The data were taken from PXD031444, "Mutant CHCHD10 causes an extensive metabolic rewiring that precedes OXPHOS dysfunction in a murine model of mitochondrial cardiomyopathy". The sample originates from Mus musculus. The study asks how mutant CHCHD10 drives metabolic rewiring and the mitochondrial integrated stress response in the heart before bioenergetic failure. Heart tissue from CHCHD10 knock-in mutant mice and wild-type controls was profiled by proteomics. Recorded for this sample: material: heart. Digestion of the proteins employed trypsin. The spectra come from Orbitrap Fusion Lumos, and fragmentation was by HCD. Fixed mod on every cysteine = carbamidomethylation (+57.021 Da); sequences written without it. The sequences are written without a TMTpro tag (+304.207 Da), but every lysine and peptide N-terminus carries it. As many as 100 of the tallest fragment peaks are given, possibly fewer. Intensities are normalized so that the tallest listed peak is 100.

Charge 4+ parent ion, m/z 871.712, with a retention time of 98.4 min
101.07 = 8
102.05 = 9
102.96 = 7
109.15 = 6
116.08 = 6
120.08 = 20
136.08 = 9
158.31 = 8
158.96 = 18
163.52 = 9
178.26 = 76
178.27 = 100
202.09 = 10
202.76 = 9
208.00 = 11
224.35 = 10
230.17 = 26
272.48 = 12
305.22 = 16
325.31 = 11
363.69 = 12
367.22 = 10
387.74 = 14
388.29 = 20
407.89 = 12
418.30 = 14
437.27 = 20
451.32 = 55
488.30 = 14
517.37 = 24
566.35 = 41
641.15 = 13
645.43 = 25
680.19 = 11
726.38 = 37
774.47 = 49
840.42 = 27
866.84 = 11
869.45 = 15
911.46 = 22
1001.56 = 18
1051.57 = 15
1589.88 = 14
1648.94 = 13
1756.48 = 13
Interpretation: LVQEVTDFAKTCVADESAANCDK
Estimated probability: 0.90
Modifications: only the fixed ones
Chemical formula: C130[13C]21H246N32[15N]6O50S2
Theoretical neutral mass: 3482.7843 Da
Cleavages seen: 9 of 22
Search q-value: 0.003
Ions assigned: y1 at 451.32 | y2 at 566.35 | y3 at 726.38 | y3^2 at 363.69 | y4 at 840.42 | y5 at 911.46 | b1 at 418.30 | b2 at 517.37 | b3 at 645.43 | b4 at 774.47 | immonium Q at 101.07 | immonium E at 102.05 | immonium F at 120.08 | cleaved tag at 305.22